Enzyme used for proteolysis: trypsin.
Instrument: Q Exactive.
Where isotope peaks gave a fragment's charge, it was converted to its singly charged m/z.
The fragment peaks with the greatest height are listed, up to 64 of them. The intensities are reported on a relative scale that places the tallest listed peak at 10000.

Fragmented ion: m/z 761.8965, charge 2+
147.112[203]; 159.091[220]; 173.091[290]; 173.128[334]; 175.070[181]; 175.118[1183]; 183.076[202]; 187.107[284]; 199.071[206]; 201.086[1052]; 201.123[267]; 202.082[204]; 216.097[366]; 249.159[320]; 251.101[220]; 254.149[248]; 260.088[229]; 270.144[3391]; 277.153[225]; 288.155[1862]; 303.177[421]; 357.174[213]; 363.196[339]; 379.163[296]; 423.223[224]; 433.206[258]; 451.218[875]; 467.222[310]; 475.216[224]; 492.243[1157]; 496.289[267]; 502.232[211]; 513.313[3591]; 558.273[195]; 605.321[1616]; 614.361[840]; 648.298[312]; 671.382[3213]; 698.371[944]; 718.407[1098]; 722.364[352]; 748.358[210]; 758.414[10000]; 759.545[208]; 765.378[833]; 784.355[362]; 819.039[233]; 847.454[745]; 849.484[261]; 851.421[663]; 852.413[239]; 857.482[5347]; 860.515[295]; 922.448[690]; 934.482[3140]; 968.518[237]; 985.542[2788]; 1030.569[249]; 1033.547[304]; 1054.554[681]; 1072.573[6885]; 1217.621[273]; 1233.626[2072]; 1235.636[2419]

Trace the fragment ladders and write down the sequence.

The precursor ion (m/z 761.8965, charge 2+) has a neutral mass of 1521.778 Da.

Starting from water plus a proton (19.018), the y series reads from the C-terminus:
y1 175.118: +156.100 = R
y2 303.177: +128.059 = Q
y4 513.313: +210.136 = possibly L/I + P (order not shown)
y5 614.361: +101.048 = T
y6 671.382: +57.021 = G
y7 758.414: +87.032 = S
y8 857.482: +99.068 = V
y9 985.542: +128.060 = Q
y10 1072.573: +87.031 = S
y11 1235.636: +163.063 = Y
Gap from the last y ion to MH+: 287.15 = possibly M + R (order not shown)

Start at 1.007 (a proton) and follow the b series from the N-terminus:
b2 175.070: +174.063 = possibly A + C, or S + S (order not shown)
b3 288.155: +113.085 = L/I
b4 451.218: +163.063 = Y
b(n) 765.378: +314.160 = possibly K + W (order not shown)
b(n) 852.413: +87.035 = S

These singly charged ions give only part of the sequence: [174.063]LYSQVSGT[210.136]QR. I and L are not distinguished.

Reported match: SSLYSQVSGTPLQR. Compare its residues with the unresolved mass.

174.063 Da is SS, whose residues add up to 174.064.
210.136 Da is PL, whose residues add up to 210.137.
Total: 1521.779 Da calculated, 1521.778 Da from the precursor.

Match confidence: 0.99
Explained peaks: 175.118 -> y1 +R | 303.177 -> y2 +Q | 513.313 -> y4 +PL | 614.361 -> y5 +T | 671.382 -> y6 +G | 758.414 -> y7 +S | 857.482 -> y8 +V | 985.542 -> y9 +Q | 1072.573 -> y10 +S | 1235.636 -> y11 +Y | 175.070 -> b2 +SS | 288.155 -> b3 +L | 451.218 -> b4 +Y | 765.378 -> b7 +SQV | 852.413 -> b8 +S | 496.289 -> y4-NH3 | 968.518 -> y9-NH3 | 1054.554 -> y10-H2O | 1217.621 -> y11-H2O | 270.144 -> b3-H2O | 433.206 -> b4-H2O | 648.298 -> b6-H2O | 423.223 -> a4 | 173.128 -> SL-CO internal | 187.107 -> VS internal | 201.123 -> SL internal | 216.097 -> SQ internal | 249.159 -> LY-CO internal | 251.101 -> YS internal | 277.153 -> LY internal | 379.163 -> YSQ internal | 492.243 -> LYSQ internal